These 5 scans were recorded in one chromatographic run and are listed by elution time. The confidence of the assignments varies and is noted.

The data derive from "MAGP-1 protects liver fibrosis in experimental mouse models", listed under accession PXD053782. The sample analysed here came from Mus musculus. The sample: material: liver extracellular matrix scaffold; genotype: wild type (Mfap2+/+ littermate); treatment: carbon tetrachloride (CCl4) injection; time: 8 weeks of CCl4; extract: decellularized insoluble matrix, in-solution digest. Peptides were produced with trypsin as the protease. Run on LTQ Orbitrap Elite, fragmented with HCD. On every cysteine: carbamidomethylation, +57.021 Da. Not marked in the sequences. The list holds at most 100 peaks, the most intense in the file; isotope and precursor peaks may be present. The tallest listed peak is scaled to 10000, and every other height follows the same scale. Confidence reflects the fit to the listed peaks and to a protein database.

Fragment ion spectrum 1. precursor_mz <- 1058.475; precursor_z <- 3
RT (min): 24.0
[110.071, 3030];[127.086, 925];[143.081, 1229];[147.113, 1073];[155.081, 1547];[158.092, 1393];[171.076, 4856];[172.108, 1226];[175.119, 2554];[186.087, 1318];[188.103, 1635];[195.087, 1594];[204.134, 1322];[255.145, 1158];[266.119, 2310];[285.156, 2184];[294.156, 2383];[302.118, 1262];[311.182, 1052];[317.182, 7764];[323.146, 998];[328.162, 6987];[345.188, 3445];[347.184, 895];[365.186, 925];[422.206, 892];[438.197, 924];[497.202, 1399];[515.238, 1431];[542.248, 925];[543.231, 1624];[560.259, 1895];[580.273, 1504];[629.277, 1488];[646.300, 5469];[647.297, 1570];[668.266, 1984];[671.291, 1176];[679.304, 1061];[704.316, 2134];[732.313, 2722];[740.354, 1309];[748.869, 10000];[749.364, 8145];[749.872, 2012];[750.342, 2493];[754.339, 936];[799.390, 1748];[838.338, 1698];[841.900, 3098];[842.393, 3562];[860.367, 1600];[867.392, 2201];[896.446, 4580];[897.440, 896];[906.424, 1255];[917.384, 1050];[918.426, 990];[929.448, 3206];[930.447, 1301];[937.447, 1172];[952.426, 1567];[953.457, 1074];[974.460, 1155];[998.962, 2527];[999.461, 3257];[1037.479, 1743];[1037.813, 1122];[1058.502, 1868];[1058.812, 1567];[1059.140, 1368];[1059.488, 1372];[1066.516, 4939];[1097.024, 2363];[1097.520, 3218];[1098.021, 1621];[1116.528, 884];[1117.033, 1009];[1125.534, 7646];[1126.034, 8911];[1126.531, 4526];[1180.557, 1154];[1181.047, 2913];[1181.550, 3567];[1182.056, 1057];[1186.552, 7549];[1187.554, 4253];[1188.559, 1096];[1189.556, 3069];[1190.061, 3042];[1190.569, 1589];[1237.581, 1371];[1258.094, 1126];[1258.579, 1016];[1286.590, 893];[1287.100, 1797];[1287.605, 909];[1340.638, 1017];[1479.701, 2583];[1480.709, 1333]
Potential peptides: {"GDQGPM[Oxidation]GHQGPVGQEGEPGRP[Oxidation]GSP[Oxidation]GLP[Oxidation]GMP[Oxidation]GR": "45%", "GDQGP[Oxidation]MGHQGPVGQEGEPGRP[Oxidation]GSP[Oxidation]GLP[Oxidation]GMP[Oxidation]GR": "25%"}
Localization is not certain.
Fragment matches, taking the likeliest candidate:
mz,ion
175.119,y1+
345.188,y3+
646.300,y6+
929.448,y9+
1186.552,y12+
748.869,y15++
841.900,y17++
906.424,y18++
998.962,y20++
1097.024,y22++
1125.534,y23++
1189.556,y24++
1258.094,y25++
1286.590,y26++
158.092,y1-NH3+
328.162,y3-NH3+
629.277,y6-NH3+
799.390,y8-NH3+
1479.701,y15-NH3+
740.354,y15-NH3++
1116.528,y23-H2O++
1180.557,y24-H2O++
1181.047,y24-NH3++
860.367,b9-CH4SO+
917.384,b10-CH4SO+
127.086,internal GP-CO
143.081,internal P[Oxidation]G-CO
155.081,internal GP
171.076,internal P[Oxidation]G
186.087,internal QG
195.087,internal GH
285.156,internal VGQ
302.118,internal GPM[Oxidation]
311.182,internal PGR
323.146,internal GHQ
110.071,immonium H
749.364,y15++ M+1
749.872,y15++ M+2
930.447,y9+ M+1
999.461,y20++ M+1
1097.520,y22++ M+1
1098.021,y22++ M+2
1117.033,y23-H2O++ M+1
1126.034,y23++ M+1
1126.531,y23++ M+2
1181.550,y24-NH3++ M+1
1182.056,y24-NH3++ M+2
1187.554,y12+ M+1
1188.559,y12+ M+2
1190.061,y24++ M+1
1190.569,y24++ M+2
1287.100,y26++ M+1
1287.605,y26++ M+2
1480.709,y15-NH3+ M+1

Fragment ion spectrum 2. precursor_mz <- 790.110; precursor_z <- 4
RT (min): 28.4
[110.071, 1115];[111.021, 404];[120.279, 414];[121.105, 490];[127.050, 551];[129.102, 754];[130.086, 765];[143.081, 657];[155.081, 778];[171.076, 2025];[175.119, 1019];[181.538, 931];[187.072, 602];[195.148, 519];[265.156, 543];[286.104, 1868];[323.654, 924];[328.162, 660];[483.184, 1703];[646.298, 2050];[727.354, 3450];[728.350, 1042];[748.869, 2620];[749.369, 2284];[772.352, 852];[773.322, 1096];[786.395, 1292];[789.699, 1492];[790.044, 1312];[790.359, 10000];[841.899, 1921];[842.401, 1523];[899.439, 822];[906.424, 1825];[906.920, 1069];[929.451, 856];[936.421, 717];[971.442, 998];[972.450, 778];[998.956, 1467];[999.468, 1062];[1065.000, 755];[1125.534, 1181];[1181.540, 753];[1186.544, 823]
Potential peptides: {"GDQGPMGHQGPVGQEGEPGRP[Oxidation]GSP[Oxidation]GLP[Oxidation]GMP[Oxidation]GR": "35%"}
Fragment matches:
mz,ion
175.119,y1+
646.298,y6+
323.654,y6++
929.451,y9+
1186.544,y12+
748.869,y15++
841.899,y17++
906.424,y18++
998.956,y20++
1125.534,y23++
328.162,y3-NH3+
143.081,internal P[Oxidation]G-CO
155.081,internal GP
171.076,internal P[Oxidation]G
187.072,internal EG
110.071,immonium H
749.369,y15++ M+1
842.401,y17++ M+1
906.920,y18++ M+1

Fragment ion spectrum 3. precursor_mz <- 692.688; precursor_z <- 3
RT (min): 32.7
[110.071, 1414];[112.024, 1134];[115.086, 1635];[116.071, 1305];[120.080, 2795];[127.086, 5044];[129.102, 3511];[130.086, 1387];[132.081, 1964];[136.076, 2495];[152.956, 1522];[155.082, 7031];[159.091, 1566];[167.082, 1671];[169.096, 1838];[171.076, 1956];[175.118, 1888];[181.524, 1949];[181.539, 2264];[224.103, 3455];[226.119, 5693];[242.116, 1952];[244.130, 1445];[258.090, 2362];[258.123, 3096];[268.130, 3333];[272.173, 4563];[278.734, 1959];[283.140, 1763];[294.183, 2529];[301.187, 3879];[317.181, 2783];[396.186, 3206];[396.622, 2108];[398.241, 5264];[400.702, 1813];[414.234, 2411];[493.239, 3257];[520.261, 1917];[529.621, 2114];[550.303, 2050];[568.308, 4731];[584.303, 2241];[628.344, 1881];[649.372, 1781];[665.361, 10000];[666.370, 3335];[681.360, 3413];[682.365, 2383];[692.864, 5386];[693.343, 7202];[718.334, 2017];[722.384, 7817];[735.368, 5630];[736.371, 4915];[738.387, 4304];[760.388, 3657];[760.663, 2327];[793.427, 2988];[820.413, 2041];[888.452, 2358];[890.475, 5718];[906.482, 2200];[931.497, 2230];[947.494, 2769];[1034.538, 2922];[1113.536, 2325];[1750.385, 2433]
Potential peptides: {"AGPP[Oxidation]GPPGLQGPSGPAGPP[Oxidation]GPPGK": "50%", "AGPP[Oxidation]GPPGLQGPSGPAGPPGPP[Oxidation]GK": "15%"}
Localization is not certain.
Fragment matches, taking the likeliest candidate:
mz,ion
301.187,y3+
398.241,y4+
568.308,y6+
665.361,y7+
722.384,y8+
793.427,y9+
890.475,y10+
947.494,y11+
1034.538,y12+
226.119,b3+
396.186,b5+
493.239,b6+
760.388,b9+
888.452,b10+
129.102,y1-H2O+
130.086,y1-NH3+
735.368,y17-NH3++
268.130,internal GPP[Oxidation]
283.140,internal QGP
666.370,y7+ M+1

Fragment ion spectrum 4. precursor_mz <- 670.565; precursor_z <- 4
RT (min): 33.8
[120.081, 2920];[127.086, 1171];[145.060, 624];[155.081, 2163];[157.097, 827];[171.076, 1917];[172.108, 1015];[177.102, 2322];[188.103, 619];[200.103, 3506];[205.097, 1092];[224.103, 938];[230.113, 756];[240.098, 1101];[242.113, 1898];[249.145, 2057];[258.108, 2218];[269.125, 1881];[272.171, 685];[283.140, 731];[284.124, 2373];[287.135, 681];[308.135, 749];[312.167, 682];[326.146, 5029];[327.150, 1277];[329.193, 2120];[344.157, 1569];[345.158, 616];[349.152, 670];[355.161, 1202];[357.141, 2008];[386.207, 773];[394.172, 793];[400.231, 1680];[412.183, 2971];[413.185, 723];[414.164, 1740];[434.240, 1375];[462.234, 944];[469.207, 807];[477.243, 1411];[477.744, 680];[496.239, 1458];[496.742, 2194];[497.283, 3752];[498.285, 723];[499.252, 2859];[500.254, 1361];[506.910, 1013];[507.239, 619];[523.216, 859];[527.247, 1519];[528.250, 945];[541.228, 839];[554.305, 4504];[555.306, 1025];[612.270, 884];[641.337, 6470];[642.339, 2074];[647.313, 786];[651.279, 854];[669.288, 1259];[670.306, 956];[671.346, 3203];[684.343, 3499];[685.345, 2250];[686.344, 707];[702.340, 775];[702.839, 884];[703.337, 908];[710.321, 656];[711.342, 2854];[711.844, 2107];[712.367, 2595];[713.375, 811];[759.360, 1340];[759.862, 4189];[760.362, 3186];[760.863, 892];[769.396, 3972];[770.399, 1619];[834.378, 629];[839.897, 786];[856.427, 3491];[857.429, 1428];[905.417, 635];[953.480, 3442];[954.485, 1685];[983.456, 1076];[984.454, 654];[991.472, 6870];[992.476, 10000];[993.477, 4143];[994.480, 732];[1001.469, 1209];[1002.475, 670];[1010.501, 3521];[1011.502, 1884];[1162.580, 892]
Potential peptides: {"GFSGLQGPP[Oxidation]GSP[Oxidation]GSPGEQGPSGASGPAGPR": "65%"}
Fragment matches:
mz,ion
272.171,y2+
329.193,y3+
400.231,y4+
497.283,y5+
249.145,y5++
554.305,y6+
641.337,y7+
712.367,y8+
769.396,y9+
856.427,y10+
953.480,y11+
477.243,y11++
1010.501,y12+
711.342,y16++
839.897,y19++
205.097,b2+
349.152,b4+
462.234,b5+
647.313,b7+
1001.469,b11+
312.167,y3-NH3+
702.340,y16-H2O++
983.456,b11-H2O+
177.102,a2+
434.240,a5+
127.086,internal GP-CO
145.060,internal SG
155.081,internal GP
171.076,internal P[Oxidation]G
224.103,internal GSP-H2O
230.113,internal EQ-CO
240.098,internal EQ-H2O
242.113,internal GSP
258.108,internal EQ
283.140,internal QGP
284.124,internal PGE
355.161,internal PP[Oxidation]GS
412.183,internal PGEQ
469.207,internal PGEQG
541.228,internal P[Oxidation]GSPGE
120.081,immonium F
413.185,internal PGEQ M+1
477.744,y11++ M+1
498.285,y5+ M+1
555.306,y6+ M+1
642.339,y7+ M+1
702.839,y16-H2O++ M+1
703.337,y16-H2O++ M+2
711.844,y16++ M+1
713.375,y8+ M+1
770.399,y9+ M+1
857.429,y10+ M+1
954.485,y11+ M+1
984.454,b11-H2O+ M+1
1002.475,b11+ M+1
1011.502,y12+ M+1

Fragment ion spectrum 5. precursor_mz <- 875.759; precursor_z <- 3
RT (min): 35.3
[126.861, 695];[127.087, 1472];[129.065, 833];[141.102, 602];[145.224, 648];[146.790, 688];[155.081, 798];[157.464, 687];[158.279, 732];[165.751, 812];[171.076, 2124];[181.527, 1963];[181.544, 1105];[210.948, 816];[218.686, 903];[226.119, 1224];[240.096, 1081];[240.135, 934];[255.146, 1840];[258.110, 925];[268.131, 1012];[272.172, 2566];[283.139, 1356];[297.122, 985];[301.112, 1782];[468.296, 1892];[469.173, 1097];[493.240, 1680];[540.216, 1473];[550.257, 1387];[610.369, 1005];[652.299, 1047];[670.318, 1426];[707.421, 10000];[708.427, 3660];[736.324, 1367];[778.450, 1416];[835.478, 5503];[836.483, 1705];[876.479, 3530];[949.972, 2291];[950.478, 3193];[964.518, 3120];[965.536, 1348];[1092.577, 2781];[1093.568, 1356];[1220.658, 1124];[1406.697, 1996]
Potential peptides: {"DGQQGAIGPP[Oxidation]GPQGEQGAEGAPAAPVPR": "35%"}
Fragment matches:
mz,ion
272.172,y2+
468.296,y4+
610.369,y6+
707.421,y7+
778.450,y8+
835.478,y9+
964.518,y10+
1092.577,y12+
1220.658,y13+
1406.697,y15+
949.972,y20++
301.112,b3+
670.318,b7+
255.146,y2-NH3+
469.173,b5-NH3+
540.216,b6-NH3+
652.299,b7-H2O+
127.087,internal GP-CO
129.065,internal GA
155.081,internal GP
171.076,internal P[Oxidation]G
226.119,internal PQ
240.096,internal EQ-H2O
240.135,internal APA
258.110,internal EQ
268.131,internal GPP[Oxidation]
283.139,internal GPQ
493.240,internal PP[Oxidation]GPQ
708.427,y7+ M+1
836.483,y9+ M+1
950.478,y20++ M+1